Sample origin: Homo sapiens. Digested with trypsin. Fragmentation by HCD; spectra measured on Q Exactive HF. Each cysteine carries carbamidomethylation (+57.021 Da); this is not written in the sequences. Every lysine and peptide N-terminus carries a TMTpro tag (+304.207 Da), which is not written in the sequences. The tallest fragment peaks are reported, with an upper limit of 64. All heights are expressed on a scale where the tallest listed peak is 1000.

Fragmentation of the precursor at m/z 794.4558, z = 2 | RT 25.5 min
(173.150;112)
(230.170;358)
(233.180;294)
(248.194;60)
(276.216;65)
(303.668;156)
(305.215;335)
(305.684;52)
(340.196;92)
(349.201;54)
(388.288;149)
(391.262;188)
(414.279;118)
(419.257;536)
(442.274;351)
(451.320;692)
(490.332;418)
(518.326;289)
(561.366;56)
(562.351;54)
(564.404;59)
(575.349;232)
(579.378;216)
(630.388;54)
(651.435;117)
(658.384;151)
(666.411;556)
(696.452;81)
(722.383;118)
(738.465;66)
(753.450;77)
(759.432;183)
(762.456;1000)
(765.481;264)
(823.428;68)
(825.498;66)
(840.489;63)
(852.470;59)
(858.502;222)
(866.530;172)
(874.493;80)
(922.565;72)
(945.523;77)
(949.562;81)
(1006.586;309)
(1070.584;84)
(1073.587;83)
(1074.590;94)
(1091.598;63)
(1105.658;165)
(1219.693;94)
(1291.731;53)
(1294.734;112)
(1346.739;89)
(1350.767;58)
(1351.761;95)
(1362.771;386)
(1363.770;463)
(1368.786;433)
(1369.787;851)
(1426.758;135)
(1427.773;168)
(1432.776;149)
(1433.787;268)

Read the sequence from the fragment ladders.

The precursor sits at m/z 794.4558 with charge 2+, so the neutral mass is 1586.897 Da.

Series: y; read from: C-terminus; start: water plus a proton (19.018):
y1 451.320: +432.302 = K(+304.21)
y2 579.378: +128.058 = Q
y3 666.411: +87.033 = S
y4 765.481: +99.070 = V
y5 866.530: +101.049 = T
y7 1070.584: +204.054 = maybe G + M(+15.99); order not shown
Gap from the last y ion to MH+: 517.32 = maybe G + R, or N + V, after taking off the terminal +304.21; order not shown

b ladder (N-terminus first), start = proton (1.007):
b1 419.257: +418.250 = N with the terminal +304.21
b2 518.326: +99.069 = V
b3 575.349: +57.023 = G
b4 722.383: +147.034 = M(+15.99)
b5 823.428: +101.045 = T

Sequence matched: NVGM[Oxidation]TVSQK (theoretical mass 1586.895 Da).

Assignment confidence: 99%
Fragment annotation: 305.215 -> intact tag, 391.262 -> a1, 419.257 -> b1, 451.320 -> y1, 490.332 -> a2, 518.326 -> b2, 561.366 -> y2-H2O, 562.351 -> y2-NH3, 575.349 -> b3, 579.378 -> y2, 658.384 -> b4-CH4SO, 666.411 -> y3, 722.383 -> b4, 759.432 -> b5-CH4SO, 762.456 -> precursor-CH4SO(2+), 765.481 -> y4, 823.428 -> b5, 858.502 -> b6-CH4SO, 866.530 -> y5, 949.562 -> y6-CH4SO, 1006.586 -> y7-CH4SO, 1070.584 -> y7, 1073.587 -> b8-CH4SO, 1074.590 -> b8-CH4SO isotope, 1105.658 -> y8-CH4SO